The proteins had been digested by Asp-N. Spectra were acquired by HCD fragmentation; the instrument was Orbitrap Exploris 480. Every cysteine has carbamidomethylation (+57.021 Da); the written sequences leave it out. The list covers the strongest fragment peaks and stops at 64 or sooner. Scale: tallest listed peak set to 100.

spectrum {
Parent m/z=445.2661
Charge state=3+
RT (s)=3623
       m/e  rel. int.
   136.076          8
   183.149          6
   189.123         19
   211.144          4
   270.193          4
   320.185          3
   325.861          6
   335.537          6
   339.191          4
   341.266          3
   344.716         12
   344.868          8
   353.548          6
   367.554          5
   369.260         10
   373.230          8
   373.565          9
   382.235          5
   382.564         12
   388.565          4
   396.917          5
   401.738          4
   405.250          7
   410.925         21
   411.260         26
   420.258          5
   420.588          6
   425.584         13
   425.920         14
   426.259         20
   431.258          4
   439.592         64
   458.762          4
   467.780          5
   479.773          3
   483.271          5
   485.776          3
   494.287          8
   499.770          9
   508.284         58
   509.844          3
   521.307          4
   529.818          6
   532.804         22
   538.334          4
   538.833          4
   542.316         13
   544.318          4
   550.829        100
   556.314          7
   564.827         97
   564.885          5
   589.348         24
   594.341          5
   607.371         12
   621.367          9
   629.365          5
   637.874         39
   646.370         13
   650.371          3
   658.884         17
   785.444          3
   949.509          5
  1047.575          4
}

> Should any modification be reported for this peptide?
Negative.

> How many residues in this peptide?
11 residues in total.

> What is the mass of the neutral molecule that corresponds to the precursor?
With 1.00728 as the proton mass, (m/z − 1.00728) × 3 = 1332.776 Da.

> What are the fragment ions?
m/z 189.123: y2 +LG
m/z 646.370: y6
m/z 401.738: y7(2+) +R
m/z 483.271: y8(2+) +Y
m/z 532.804: y9(2+) +V
m/z 589.348: y10(2+) +I
m/z 270.193: b2 +RI
m/z 369.260: b3 +V
m/z 344.716: b5(2+) +YR
m/z 785.444: y7-17
m/z 1047.575: y9-17
m/z 479.773: b7-17(2+)
m/z 508.284: b8-17(2+)
m/z 564.827: b9-17(2+)
m/z 621.367: b10-17(2+)
m/z 341.266: a3
m/z 439.592: p-17(3+)
m/z 136.076: immonium Y

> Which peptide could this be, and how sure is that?
RIVYRMRGLLG, 99%

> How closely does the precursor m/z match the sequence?
The error is -3.6 ppm relative to the theoretical m/z of 445.2677.

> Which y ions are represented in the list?
y2, y6, y7, y8, y9 and y10.

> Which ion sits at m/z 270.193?
m/z 270.193 is b2: the first 2 residues (RI), charge 1+.